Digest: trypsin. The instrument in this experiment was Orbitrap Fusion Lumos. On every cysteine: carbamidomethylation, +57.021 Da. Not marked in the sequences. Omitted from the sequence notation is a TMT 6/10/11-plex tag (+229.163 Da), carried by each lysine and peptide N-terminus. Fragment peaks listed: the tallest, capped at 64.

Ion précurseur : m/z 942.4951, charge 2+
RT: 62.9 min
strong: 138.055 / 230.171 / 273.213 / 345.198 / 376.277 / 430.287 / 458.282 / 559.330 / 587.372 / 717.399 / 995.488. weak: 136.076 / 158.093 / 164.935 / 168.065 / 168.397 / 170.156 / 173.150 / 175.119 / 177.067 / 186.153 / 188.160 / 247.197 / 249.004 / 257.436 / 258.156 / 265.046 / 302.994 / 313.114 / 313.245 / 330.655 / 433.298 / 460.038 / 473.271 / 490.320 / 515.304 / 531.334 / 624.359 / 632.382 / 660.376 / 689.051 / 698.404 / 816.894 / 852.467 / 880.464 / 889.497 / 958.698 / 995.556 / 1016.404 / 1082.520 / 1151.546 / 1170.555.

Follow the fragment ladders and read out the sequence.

The uncharged mass of the precursor at m/z 942.4951 (2+) is 1882.976 Da.

y series, reading in from the C-terminus, initial value water plus a proton (19.018):
y1 376.277: +357.259 = K(+229.16)
y2 490.320: +114.043 = N
y3 587.372: +97.052 = P
y 889.497: +302.125 = a gap, not read here
What is left from the last y ion to MH+: 994.49 = a gap, not read here

b ions, from the N-terminus, starting at a proton (1.007):
b1 345.198: +344.191 = D with the terminal +229.16
b2 458.282: +113.084 = L/I
b3 559.330: +101.048 = T
b4 660.376: +101.046 = T
b5 717.399: +57.023 = G
b6 880.464: +163.065 = Y
b7 995.488: +115.024 = D
b8 1082.520: +87.032 = S

Joining the ladders at b 1082.520 and y 587.372: 215.10 = tentatively N + T, or Q + S, order unknown

What the steps support is DLTTGYDS{215.10}PNK; they leave the rest open. Each L may be isoleucine.

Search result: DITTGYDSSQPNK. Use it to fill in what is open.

SQ accounts for the 215.10 gap (calc. 215.091).
The whole peptide comes to 1882.968 Da, against 1882.976 measured.

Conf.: confident
Marked peaks:
* 230.171 = cleaved tag
* 345.198 = b1
* 587.372 = y3
* 559.330 = b3
* 430.287 = a2
* 376.277 = y1
* 458.282 = b2
* 995.488 = b7
* 717.399 = b5
* 852.467 = a6
* 889.497 = y6
* 136.076 = imm. Y
* 660.376 = b4
* 531.334 = a3
* 698.404 = y4-17
* 1151.546 = b9-18
* 1082.520 = b8
* 490.320 = y2
* 632.382 = a4
* 880.464 = b6